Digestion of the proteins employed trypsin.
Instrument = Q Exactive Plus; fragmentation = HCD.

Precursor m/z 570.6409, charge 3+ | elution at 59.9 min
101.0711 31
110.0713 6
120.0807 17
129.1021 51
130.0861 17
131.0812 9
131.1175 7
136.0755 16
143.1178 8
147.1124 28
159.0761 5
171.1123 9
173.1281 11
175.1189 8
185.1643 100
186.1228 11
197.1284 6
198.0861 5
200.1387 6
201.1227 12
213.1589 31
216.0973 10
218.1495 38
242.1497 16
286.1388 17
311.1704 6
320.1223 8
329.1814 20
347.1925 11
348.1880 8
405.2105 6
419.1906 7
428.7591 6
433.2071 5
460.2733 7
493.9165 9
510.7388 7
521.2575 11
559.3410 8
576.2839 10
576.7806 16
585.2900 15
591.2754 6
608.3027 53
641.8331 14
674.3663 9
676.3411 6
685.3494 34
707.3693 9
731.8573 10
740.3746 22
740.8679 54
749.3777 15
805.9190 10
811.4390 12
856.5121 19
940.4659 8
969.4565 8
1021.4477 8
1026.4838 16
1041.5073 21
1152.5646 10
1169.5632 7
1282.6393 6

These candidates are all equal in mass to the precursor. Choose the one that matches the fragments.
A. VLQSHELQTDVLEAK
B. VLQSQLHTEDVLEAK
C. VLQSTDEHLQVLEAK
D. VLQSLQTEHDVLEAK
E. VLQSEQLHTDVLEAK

Option D: VLQSLQTEHDVLEAK.

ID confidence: very strong, 99%
Assigned peaks: 101.07 = imm(Q) | 110.07 = imm(H) | 129.10 = y1-18 | 130.09 = y1-17 | 147.11 = y1 | 185.16 = a2 | 198.09 = internal-QS-18 | 200.14 = y2-18 | 201.12 = y2-17 | 213.16 = b2 | 216.10 = internal-QS | 218.15 = y2 | 242.15 = internal-LQ | 329.18 = y3-18 | 347.19 = y3 | 460.27 = y4 | 521.26 = y9^2 | 559.34 = y5 | 576.28 = b10^2 | 576.78 = y10-17^2 | 585.29 = y10^2 | 641.83 = y11^2 | 674.37 = y6 | 676.34 = y12-18^2 | 685.35 = y12^2 | 740.37 = y13-18^2 | 740.87 = y13-17^2 | 749.38 = y13^2 | 805.92 = y14^2 | 811.44 = y7 | 940.47 = y8 | 1041.51 = y9 | 1152.56 = y10-17 | 1169.56 = y10 | 1282.64 = y11